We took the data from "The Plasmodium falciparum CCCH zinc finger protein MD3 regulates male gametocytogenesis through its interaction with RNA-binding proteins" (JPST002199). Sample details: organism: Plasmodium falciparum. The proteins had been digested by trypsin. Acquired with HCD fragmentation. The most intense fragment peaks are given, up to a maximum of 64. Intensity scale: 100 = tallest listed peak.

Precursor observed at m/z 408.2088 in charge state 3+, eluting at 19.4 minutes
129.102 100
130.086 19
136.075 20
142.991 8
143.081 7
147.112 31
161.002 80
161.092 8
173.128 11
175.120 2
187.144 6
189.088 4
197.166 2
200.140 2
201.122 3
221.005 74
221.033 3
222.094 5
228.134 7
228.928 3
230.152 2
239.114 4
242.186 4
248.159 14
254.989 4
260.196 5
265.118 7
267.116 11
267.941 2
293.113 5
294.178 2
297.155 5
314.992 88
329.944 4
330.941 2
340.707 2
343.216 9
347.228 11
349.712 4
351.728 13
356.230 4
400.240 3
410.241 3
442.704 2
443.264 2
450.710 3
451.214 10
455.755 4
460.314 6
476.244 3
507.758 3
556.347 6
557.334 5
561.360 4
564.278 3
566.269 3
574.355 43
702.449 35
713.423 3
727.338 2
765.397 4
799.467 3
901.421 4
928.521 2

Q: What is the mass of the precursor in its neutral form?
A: 1221.605 Da [(m/z − 1.00728) × 3].

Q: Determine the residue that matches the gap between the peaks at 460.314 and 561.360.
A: Gap: 101.046 | Match: threonine (T) | Residue mass: 101.048

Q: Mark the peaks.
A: 147.112 (y1 +K), 248.159 (y2 +T), 347.228 (y3 +V), 460.314 (y4 +I), 561.360 (y5 +T), 349.712 (y6++ +H), 799.467 (y7 +T), 400.240 (y7++), 129.102 (y1-H2O), 130.086 (y1-NH3), 230.152 (y2-H2O), 340.707 (y6-H2O++), 455.755 (y8-H2O++), 267.116 (a2), 136.075 (immonium Y)

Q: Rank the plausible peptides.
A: MYETHTIVTK
Conf.: 99%

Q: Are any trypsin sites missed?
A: No site was missed.